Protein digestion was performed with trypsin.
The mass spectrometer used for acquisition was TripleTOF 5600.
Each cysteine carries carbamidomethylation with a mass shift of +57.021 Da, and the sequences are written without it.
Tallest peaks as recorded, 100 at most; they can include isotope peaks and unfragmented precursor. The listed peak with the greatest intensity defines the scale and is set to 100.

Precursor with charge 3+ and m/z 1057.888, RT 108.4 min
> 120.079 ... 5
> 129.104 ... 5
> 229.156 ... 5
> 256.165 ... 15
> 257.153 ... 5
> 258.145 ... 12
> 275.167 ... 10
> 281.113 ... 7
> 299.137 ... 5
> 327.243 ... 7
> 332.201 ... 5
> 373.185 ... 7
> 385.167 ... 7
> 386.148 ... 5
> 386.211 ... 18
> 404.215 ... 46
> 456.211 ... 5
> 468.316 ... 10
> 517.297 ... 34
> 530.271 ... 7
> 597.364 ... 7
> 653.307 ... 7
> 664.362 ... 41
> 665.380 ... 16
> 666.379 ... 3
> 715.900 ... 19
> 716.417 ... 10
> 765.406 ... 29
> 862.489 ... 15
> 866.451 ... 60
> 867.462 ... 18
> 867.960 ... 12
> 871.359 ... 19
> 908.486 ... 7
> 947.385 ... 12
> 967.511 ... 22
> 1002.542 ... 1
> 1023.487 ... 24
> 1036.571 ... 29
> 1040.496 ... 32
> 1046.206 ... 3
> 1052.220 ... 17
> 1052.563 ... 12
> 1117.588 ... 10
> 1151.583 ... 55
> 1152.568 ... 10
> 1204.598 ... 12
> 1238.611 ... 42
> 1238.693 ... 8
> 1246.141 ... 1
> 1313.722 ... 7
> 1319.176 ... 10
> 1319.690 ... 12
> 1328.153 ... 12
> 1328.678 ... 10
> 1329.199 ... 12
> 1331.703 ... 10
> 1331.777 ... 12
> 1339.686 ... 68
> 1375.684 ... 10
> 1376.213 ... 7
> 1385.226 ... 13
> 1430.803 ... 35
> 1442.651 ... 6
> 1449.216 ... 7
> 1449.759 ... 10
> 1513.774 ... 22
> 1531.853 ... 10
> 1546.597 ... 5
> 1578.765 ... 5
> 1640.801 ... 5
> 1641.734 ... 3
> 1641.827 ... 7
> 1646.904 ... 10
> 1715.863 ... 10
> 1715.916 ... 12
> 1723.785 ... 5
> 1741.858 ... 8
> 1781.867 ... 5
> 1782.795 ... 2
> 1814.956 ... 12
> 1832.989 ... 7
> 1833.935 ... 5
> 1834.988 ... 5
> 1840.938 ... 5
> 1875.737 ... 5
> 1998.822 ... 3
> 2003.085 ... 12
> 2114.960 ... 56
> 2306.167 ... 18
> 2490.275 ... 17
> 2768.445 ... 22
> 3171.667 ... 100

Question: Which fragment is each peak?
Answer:
1339.686	y12
866.451	y7
1151.583	y10
404.215	y3
1238.611	y11
664.362	y5
1430.803	b14
517.297	y4
765.406	y6
1036.571	y9
2768.445	b27
967.511	b19²⁺
715.900	b14²⁺
386.211	y3-H2O
867.462	y7 isotope
2306.167	b23
2490.275	b25-H2O
1052.220	precursor-NH3³⁺
862.489	b8
256.165	b3
1814.956	b18-H2O
258.145	y2-NH3
1052.563	precursor-NH3³⁺ isotope
1328.153	b26²⁺
1715.916	b17-H2O
1331.703	b13
1531.853	b15
1646.904	b16
275.167	y2
468.316	b5
1117.588	b11
1319.176	b26-H2O²⁺
1449.759	y27-H2O²⁺
1741.858	y16
597.364	b6
1313.722	b13-H2O
1376.213	b27-NH3²⁺
1449.216	b28²⁺
1832.989	b18
908.486	b18-NH3²⁺
120.079	imm. F
129.104	y1-H2O
1640.801	y15
1840.938	y17
1246.141	b25-NH3²⁺

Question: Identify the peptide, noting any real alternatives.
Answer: {"AAIVLEQHPGTTIVTDSVTSDGLTTFIEQK": "99%"}

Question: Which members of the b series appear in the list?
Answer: b3, b5, b6, b8, b11, b13, b14, b15, b16, b18, b19, b23, b26, b27 and b28.

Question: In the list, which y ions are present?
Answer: y2, y3, y4, y5, y6, y7, y9, y10, y11, y12, y15, y16 and y17.

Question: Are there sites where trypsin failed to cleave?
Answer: Zero.